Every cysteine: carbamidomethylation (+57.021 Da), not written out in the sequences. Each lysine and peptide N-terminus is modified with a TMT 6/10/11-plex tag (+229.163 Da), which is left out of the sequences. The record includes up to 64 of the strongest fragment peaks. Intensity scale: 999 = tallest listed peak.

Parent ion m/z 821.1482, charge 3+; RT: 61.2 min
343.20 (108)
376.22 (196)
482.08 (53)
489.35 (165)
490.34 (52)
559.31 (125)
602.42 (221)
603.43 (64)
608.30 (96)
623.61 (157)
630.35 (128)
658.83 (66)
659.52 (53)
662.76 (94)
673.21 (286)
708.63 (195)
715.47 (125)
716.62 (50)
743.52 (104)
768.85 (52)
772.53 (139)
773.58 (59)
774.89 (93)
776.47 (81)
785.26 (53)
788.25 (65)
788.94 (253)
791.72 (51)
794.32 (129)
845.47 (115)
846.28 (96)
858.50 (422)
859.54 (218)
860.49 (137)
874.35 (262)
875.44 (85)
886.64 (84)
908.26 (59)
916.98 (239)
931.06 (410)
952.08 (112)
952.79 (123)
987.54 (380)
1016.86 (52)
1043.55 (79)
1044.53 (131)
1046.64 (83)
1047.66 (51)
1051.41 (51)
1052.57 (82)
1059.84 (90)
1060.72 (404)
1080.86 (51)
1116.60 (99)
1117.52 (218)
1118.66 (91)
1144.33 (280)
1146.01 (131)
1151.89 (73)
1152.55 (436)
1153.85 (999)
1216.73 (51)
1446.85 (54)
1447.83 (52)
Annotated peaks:
| m/z | ion |
|---|---|
| 376.22 | y1 |
| 489.35 | y2 |
| 602.42 | y3 |
| 715.47 | y4 |
| 772.53 | y5 |
| 886.64 | y6 |
| 1046.64 | y7 |
| 1117.52 | y8 |
| 916.98 | y12²⁺ |
| 952.08 | y13²⁺ |
| 1016.86 | y14²⁺ |
| 343.20 | b1 |
| 630.35 | b4 |
| 743.52 | b5 |
| 858.50 | b6 |
| 608.30 | b7²⁺ |
| 673.21 | b8²⁺ |
| 708.63 | b9²⁺ |
| 845.47 | b11²⁺ |
| 874.35 | b12²⁺ |
| 987.54 | b14²⁺ |
| 1043.55 | b15²⁺ |
| 559.31 | b3 or y8²⁺ |
| 490.34 | y2 13C |
| 603.43 | y3 13C |
| 716.62 | y4 13C |
| 773.58 | y5 13C |
| 859.54 | b6 13C |
| 1047.66 | y7 13C |
| 1118.66 | y8 13C |
Best hit: ISEAIDKEACNGLLLK
Conf.: secure
Close rivals: none close
Calculated mass: 2460.4230 Da
Precursor mass error: -0.1 ppm
Intensity explained: 47%
Observed mass: 2460.423 Da
Order not shown by the fragments: none

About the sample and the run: The sample was obtained from Pelagomonas calceolata. Sample details: strain: CCMP1756; material: cells; medium: Aquil synthetic seawater; mixed conditions: iron replete, deplete and resupply at high and low light, day and night, plus pooled reference; fraction: 4. Digestion protease: trypsin. Setup: LTQ Orbitrap Velos, CID. Fragment masses are of low resolution, good to about 0.5 m/z.